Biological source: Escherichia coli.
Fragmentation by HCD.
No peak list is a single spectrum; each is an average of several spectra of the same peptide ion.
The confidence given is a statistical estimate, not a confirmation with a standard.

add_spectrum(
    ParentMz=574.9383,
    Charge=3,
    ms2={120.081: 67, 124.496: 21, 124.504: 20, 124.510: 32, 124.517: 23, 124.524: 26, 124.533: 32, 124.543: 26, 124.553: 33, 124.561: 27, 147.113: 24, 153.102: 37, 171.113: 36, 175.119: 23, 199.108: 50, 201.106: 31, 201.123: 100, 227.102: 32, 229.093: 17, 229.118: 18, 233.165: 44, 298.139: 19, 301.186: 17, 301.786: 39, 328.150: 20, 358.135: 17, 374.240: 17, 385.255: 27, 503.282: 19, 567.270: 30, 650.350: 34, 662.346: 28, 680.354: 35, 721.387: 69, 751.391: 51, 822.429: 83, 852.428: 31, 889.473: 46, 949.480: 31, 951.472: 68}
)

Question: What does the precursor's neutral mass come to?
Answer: Applying (m/z − 1.00728) × 3 yields 1721.793 Da.

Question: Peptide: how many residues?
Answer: The peptide has 15 residues.

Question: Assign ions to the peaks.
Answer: 147.113 y1, 374.240 y3, 503.282 y4, 650.350 y5, 721.387 y6, 852.428 y7, 949.480 y8, 229.118 b2, 201.123 a2, 358.135 internal NNE, 120.081 imm(F)

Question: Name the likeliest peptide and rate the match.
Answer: DLNNESTPMAFENIK
Certainty: confident

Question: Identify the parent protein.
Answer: Uncharacterized lipoprotein YdcL (ydcL, P64451), residues 190 to 204.